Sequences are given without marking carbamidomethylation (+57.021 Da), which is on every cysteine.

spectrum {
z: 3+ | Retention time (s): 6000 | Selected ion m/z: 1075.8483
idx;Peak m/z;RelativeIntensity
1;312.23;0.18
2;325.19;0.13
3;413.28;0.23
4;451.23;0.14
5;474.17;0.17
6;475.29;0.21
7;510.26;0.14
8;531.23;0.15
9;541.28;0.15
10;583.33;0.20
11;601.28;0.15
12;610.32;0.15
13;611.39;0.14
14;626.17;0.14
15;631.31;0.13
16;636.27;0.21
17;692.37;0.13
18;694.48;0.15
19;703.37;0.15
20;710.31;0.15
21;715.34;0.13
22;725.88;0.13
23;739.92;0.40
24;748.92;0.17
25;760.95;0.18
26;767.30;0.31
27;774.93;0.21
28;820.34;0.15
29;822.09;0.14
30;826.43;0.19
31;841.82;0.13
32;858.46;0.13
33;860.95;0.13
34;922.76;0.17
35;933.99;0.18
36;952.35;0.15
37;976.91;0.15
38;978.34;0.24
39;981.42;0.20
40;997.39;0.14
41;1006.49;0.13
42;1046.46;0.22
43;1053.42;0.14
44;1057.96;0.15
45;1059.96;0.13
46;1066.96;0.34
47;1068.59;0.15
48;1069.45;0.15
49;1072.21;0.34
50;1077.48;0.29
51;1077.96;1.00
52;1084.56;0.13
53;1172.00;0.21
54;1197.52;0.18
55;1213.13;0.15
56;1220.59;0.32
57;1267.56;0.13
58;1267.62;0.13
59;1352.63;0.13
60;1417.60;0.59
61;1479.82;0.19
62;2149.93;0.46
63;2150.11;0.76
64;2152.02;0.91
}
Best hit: VIVTEIDPINALQAAMEGYEVTTMEEACK
Reliability: 0.60
Alternatives: none in contention
Observed mass: 3224.523 Da
Annotated peaks: {"y5": 636.27, "y6": 767.30, "y10": 1197.52, "y12": 1417.60, "b3": 312.23, "b4": 413.28, "y19-NH3++": 1057.96}

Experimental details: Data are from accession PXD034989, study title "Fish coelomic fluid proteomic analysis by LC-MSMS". Proteins were proteolysed with trypsin. Which instrument? timsTOF Pro.